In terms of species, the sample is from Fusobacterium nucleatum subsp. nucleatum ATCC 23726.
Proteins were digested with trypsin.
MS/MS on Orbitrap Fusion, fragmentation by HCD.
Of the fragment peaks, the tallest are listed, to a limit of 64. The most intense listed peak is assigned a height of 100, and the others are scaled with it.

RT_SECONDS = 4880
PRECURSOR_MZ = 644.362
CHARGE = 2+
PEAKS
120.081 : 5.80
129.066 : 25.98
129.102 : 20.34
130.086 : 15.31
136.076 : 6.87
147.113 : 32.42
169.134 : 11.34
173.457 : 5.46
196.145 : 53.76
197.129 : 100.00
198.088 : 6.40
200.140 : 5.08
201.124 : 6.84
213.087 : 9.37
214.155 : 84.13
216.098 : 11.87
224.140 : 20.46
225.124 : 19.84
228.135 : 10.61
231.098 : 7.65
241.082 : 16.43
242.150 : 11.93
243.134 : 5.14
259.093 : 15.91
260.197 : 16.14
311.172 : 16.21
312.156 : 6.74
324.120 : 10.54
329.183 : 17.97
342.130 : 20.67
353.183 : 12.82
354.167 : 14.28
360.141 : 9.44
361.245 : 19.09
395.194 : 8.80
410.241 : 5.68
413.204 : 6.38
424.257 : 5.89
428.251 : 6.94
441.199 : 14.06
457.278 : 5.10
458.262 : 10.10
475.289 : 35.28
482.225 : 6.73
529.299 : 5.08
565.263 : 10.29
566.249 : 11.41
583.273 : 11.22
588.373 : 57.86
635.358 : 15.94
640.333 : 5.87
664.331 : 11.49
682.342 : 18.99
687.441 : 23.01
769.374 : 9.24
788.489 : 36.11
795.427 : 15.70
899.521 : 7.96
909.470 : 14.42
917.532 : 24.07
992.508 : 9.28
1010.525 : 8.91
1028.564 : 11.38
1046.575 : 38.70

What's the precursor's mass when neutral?
Using (m/z − 1.00728) × 2, the mass is 1286.709 Da.

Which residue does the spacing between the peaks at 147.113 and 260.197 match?
Gap 113.084: leucine or isoleucine (L/I), residue mass 113.084.

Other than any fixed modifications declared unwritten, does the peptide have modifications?
Nope.

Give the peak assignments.
147.113 is y1 +K, 260.197 is y2 +I, 361.245 is y3 +T, 475.289 is y4 +N, 588.373 is y5 +L, 687.441 is y6 +V, 788.489 is y7 +T, 917.532 is y8 +E, 1046.575 is y9 +E, 242.150 is b2 +QI, 129.102 is y1-H2O, 130.086 is y1-NH3, 457.278 is y4-H2O, 458.262 is y4-NH3, 899.521 is y8-H2O, 1028.564 is y9-H2O, 224.140 is b2-H2O, 225.124 is b2-NH3, 353.183 is b3-H2O, 354.167 is b3-NH3, 482.225 is b4-H2O, 583.273 is b5-H2O, 682.342 is b6-H2O, 795.427 is b7-H2O, 909.470 is b8-H2O, 1010.525 is b9-H2O, 214.155 is a2, 635.358 is p-H2O(2+), 198.088 is internal NT-H2O, 200.140 is internal LN-CO, 201.124 is internal TV, 213.087 is internal ET-H2O, 216.098 is internal NT, 228.135 is internal LN, 231.098 is internal ET, 241.082 is internal EE-H2O, 243.134 is internal IE, 259.093 is internal EE, 311.172 is internal LNT-H2O, 329.183 is internal LNT, 342.130 is internal EET-H2O, 360.141 is internal EET, 428.251 is internal TVLN

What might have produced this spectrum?
QIEETVLNTIK (prob. 99%)